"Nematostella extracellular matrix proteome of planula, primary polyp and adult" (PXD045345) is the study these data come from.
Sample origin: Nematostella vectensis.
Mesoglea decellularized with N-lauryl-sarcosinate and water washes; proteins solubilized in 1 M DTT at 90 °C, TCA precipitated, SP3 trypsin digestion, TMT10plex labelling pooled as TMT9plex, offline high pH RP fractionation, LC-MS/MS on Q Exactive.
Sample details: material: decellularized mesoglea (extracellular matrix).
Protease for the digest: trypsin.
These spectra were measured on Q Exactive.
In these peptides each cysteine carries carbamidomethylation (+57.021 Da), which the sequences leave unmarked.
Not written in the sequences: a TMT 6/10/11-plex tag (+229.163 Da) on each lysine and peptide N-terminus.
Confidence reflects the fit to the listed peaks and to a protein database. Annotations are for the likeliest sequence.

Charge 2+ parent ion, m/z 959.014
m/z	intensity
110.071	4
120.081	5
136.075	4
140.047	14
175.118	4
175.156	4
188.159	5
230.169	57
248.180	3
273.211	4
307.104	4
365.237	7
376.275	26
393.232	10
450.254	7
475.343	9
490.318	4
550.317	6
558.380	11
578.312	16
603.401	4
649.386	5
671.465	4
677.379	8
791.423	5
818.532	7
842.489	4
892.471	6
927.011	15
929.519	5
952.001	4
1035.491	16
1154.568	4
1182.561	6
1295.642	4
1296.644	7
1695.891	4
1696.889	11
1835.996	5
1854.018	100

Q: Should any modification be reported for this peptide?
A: Yes, the peptide bears oxidation on M10.

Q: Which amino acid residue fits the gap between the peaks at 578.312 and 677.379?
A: The two peaks differ by 99.067; this matches valine (V), residue mass 99.068.

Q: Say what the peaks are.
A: 376.275 is y1 +K, 475.343 is y2 +V, 393.232 is b1 +Y, 450.254 is b2 +G, 578.312 is b3 +Q, 677.379 is b4 +V, 791.423 is b5 +N, 1035.491 is b7 +ED, 1182.561 is b8 +F, 1295.642 is b9 +L, 558.380 is y3-CH4SO, 671.465 is y4-CH4SO, 818.532 is y5-CH4SO, 365.237 is a1, 550.317 is a3, 649.386 is a4, 1154.568 is a8, 927.011 is parent-CH4SO^2, 120.081 is immonium F, 136.075 is immonium Y, 230.169 is intact tag

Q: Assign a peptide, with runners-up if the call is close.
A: YGQVNEDFLM[Oxidation]VK
Confidence: 99%

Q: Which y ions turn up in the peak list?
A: y1 and y2.

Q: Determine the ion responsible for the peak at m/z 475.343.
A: The signal at m/z 475.343 corresponds to y2, namely the last 2 residues (VK), charge 1+.

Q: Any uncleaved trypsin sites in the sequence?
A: There are none.